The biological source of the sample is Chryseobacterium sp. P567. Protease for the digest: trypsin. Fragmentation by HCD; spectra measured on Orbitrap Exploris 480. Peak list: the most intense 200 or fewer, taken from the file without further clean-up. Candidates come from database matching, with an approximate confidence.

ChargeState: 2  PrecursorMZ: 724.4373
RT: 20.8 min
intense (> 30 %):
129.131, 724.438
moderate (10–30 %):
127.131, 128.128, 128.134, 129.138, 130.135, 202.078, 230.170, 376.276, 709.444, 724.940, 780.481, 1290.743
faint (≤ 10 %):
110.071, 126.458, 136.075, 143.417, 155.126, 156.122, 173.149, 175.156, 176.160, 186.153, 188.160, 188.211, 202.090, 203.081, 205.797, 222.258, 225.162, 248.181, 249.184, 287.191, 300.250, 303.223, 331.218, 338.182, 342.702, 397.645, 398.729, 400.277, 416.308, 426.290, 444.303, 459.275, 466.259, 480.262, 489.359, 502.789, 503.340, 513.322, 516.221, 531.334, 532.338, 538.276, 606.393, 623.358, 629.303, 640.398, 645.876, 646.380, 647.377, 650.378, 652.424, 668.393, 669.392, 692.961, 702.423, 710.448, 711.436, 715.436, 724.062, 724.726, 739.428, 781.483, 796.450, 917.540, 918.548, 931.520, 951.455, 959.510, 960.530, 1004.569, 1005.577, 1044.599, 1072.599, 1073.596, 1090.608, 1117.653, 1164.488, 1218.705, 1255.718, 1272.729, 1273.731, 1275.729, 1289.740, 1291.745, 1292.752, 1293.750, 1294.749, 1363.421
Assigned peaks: 724.438 parent++, 129.131 reporter ion, 127.131 reporter ion, 724.940 parent++ 13C, 130.135 reporter ion, 128.128 reporter ion, 128.134 reporter ion, 129.138 reporter ion, 230.170 tag ion, 780.481 y5, 376.276 y1, 709.444 y4, 331.218 b1, 1004.569 y7, 668.393 b4, 444.303 b2, 917.540 y6, 531.334 b3, 959.510 b7, 1072.599 b8, 739.428 b5, 640.398 a4, 489.359 y2, 715.436 parent-H2O++, 1117.653 y8, 416.308 a2, 796.450 b6, 303.223 a1, 652.424 y3, 110.071 imm H, 931.520 a7, 398.729 b6++, 459.275 y6++, 1005.577 y7 13C, 711.436 a5, 781.483 y5 13C, 669.392 b4 13C, 650.378 b4-H2O, 480.262 b7++, 1073.596 b8 13C, 513.322 b3-H2O, 136.075 imm Y, 1044.599 a8, 426.290 b2-H2O, 503.340 a3, 338.182 internal ISH, 710.448 y4 13C, 532.338 b3 13C, 918.548 y6 13C, 502.789 y7++
Sequence: (tmt)-TISHAGYIK(tmt)
Estimated confidence: firm, 99%
Also possible: n/a
Modifications: a TMT 6/10/11-plex tag on the N-terminus and a TMT 6/10/11-plex tag on K9
Chemical formula: C61[13C]8H112N14[15N]2O17
Mass error: +0.0 ppm
Share of listed intensity explained: 78%
Cleavages seen: 8 of 8
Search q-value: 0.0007